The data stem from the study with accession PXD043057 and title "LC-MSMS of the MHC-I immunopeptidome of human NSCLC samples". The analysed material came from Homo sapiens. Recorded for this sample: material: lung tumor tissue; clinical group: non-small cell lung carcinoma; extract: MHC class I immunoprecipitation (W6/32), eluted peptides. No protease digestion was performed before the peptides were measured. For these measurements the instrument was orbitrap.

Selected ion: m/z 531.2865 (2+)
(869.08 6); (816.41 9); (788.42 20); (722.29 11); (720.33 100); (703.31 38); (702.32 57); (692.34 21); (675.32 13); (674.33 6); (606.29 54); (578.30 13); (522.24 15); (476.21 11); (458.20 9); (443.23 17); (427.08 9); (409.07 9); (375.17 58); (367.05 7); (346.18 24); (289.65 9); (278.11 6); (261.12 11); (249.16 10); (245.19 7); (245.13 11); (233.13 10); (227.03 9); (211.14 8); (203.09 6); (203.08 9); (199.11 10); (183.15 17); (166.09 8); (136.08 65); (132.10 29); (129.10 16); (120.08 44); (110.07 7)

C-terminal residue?
Leucine or isoleucine (L/I).

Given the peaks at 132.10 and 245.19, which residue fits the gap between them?
The distance between the peaks is 113.09, which fits the residue mass of leucine or isoleucine (L/I), 113.08.

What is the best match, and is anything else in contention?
{"TPFPYNPLI": "99%"}

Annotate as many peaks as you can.
* 120.08 = imm F
* 132.10 = y1
* 136.08 = imm Y
* 183.15 = int(PL-CO)
* 199.11 = b2
* 211.14 = int(PL)
* 233.13 = int(PY-CO)
* 245.13 = int(PF)
* 245.19 = y2
* 261.12 = int(PY)
* 278.11 = int(YN)
* 346.18 = b3
* 375.17 = int(PYN)
* 443.23 = b4
* 522.24 = int(FPYN)
* 578.30 = a5
* 606.29 = b5
* 692.34 = a6
* 702.32 = b6-H2O
* 703.31 = b6-NH3
* 720.33 = b6

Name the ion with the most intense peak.
The ion b6 gives the peak at m/z 720.33; it corresponds to the first 6 residues (TPFPYN), charge 1+.

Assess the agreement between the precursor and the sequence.
By calculation the m/z is 531.2869, which means an error of -0.8 ppm.

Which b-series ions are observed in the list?
b2, b3, b4, b5 and b6.